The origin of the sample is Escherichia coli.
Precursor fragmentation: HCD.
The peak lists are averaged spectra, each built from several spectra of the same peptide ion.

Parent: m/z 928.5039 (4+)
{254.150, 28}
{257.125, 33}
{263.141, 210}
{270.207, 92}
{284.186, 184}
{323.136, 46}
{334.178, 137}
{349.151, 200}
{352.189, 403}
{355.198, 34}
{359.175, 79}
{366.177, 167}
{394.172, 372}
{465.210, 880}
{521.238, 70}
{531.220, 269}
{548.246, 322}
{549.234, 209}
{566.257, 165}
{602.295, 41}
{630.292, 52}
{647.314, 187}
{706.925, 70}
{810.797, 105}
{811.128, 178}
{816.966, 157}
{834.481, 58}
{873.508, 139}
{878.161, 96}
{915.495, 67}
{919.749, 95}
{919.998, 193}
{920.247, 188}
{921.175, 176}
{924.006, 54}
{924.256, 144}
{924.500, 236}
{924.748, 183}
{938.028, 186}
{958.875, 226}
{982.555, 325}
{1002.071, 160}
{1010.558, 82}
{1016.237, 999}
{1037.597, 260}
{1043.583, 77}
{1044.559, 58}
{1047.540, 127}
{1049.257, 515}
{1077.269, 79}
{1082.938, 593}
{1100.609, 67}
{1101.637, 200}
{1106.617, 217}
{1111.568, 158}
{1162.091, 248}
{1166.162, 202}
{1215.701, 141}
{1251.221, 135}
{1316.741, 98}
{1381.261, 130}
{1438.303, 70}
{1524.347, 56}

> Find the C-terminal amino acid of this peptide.
Residue: arginine (R).

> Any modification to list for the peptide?
Modified: yes (cyclisation to pyroglutamate on Q1).

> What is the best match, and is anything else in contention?
Q[Gln->pyro-Glu]PANATVTAIEMAVEKAKEIGYPLVVRPSYVLGGR
Estimated probability: 0.99
Alternatives: -

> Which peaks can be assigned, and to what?
int ANA (257.13), int YV (263.14), int IGY (334.18), a(4) (366.18), b(4) (394.17), b(5) (465.21), b(6)-H2O (548.25), b(6)-NH3 (549.23), b(6) (566.26), b(7)-H2O (647.31), y(13)++ (706.93), y(22)+++ (810.80), y(22)+++ isotope (811.13), y(15)++ (816.97), y(23)+++ (834.48), y(16)++ (873.51), y(24)+++ (878.16), y(25)+++ (921.18), parent-H2O++++ (924.01), parent-NH3++++ (924.26), parent-NH3++++ isotope (924.50), parent-NH3++++ 2nd isotope (924.75), y(17)++ (938.03), y(26)+++ (958.88), y(27)+++ (982.56), y(18)++ (1002.07), y(28)+++ (1016.24), y(19)++ (1037.60), y(29)+++ (1049.26), y(30)+++ (1082.94), y(20)++ (1101.64), y(31)+++ (1106.62), y(21)++ (1166.16), y(22)++ (1215.70), y(23)++ (1251.22), y(24)++ (1316.74), y(25)++ (1381.26)

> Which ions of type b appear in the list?
b4, b5 and b6.

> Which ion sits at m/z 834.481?
The ion observed at m/z 834.481 is y(23)+++. It represents the last 23 residues (AVEKAKEIGYPLVVRPSYVLGGR), charge 3+.